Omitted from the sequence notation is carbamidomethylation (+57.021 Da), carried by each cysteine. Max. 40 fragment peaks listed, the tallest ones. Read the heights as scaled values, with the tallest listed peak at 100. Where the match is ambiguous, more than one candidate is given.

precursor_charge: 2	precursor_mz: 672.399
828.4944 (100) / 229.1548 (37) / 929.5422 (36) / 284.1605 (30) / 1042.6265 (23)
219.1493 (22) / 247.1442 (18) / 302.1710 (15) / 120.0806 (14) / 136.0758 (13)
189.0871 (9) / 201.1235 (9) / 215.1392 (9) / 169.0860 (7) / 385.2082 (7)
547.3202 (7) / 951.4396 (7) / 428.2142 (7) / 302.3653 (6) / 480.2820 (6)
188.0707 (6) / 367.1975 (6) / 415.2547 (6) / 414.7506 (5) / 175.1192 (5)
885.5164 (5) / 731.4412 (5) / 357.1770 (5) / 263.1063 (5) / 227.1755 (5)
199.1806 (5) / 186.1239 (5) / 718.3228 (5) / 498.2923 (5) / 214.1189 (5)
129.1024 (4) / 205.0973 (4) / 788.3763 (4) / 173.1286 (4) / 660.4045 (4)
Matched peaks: 828.4944 [y8], 929.5422 [y9], 284.1605 [b3-H2O], 1042.6265 [y10], 302.1710 [b3], 189.0871 [b2], 201.1235 [internal SI], 215.1392 [internal LT], 547.3202 [y5], 415.2547 [b4], 414.7506 [y8^2], 175.1192 [y1], 731.4412 [y7], 227.1755 [internal IL], 199.1806 [internal IL-CO], 498.2923 [b5-H2O], 173.1286 [internal SI-CO], 660.4045 [y6]
Best hit: TSILTPAIATSIR
Posterior probability: 65%
Other possibilities: TSILTPALATSIR (30%)
Neutral mass: 1342.783 Da

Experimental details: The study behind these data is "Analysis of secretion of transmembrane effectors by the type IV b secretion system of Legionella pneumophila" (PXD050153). The sample analysed here came from Legionella pneumophila. Digestion protease: trypsin. The measurements used Q Exactive as the mass spectrometer and HCD for fragmentation.